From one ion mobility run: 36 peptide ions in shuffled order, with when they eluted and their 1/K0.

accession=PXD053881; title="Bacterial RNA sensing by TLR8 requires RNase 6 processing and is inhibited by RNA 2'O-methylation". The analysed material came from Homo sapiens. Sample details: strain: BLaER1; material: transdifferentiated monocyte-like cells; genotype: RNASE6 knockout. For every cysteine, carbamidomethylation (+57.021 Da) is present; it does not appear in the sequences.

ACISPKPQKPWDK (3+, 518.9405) RT 16.7 min; 1/K0 = 0.810
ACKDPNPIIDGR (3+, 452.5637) RT 15.4 min; 1/K0 = 0.826
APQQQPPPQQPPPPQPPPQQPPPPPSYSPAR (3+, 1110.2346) RT 48.2 min; 1/K0 = 1.054
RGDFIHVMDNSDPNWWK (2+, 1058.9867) RT 69.4 min; 1/K0 = 1.157
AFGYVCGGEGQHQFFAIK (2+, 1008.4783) RT 64.7 min; 1/K0 = 1.195
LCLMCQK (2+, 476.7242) RT 24.7 min; 1/K0 = 0.822
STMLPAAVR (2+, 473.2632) RT 31.6 min; 1/K0 = 0.812
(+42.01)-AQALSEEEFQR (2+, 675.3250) RT 57.3 min; 1/K0 = 0.973
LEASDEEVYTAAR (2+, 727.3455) RT 31.9 min; 1/K0 = 0.971
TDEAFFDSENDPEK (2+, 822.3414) RT 42.1 min; 1/K0 = 1.019
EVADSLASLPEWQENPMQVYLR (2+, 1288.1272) RT 88.4 min; 1/K0 = 1.330
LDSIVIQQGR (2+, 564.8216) RT 33.9 min; 1/K0 = 0.874
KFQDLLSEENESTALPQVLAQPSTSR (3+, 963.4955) RT 76.2 min; 1/K0 = 0.986
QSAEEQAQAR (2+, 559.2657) RT 2.9 min; 1/K0 = 0.838
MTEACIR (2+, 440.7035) RT 10.7 min; 1/K0 = 0.797
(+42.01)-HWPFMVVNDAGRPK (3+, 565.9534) RT 66.3 min; 1/K0 = 0.836
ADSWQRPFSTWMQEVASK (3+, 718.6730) RT 80.5 min; 1/K0 = 0.870
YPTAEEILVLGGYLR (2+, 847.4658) RT 87.9 min; 1/K0 = 1.083
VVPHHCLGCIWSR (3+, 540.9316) RT 31.7 min; 1/K0 = 0.802
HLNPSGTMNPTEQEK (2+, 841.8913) RT 14.8 min; 1/K0 = 1.023
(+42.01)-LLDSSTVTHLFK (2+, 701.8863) RT 80.5 min; 1/K0 = 1.060
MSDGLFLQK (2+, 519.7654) RT 45.9 min; 1/K0 = 0.851
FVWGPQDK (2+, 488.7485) RT 38.7 min; 1/K0 = 0.792
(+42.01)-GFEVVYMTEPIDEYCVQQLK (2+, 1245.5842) RT 88.2 min; 1/K0 = 1.289
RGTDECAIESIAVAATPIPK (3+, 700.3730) RT 68.6 min; 1/K0 = 0.985
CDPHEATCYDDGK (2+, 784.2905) RT 8.4 min; 1/K0 = 0.997
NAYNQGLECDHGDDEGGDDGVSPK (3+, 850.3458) RT 25.0 min; 1/K0 = 0.913
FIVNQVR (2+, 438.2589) RT 27.7 min; 1/K0 = 0.787
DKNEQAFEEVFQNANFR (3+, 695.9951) RT 74.0 min; 1/K0 = 0.927
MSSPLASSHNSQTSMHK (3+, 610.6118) RT 10.7 min; 1/K0 = 0.869
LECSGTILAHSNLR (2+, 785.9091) RT 35.1 min; 1/K0 = 1.097
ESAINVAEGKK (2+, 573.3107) RT 10.3 min; 1/K0 = 0.886
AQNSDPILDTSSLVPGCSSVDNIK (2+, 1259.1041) RT 74.2 min; 1/K0 = 1.318
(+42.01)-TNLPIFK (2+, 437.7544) RT 48.3 min; 1/K0 = 0.788
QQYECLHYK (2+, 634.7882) RT 15.3 min; 1/K0 = 0.934
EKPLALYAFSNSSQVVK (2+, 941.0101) RT 61.4 min; 1/K0 = 1.124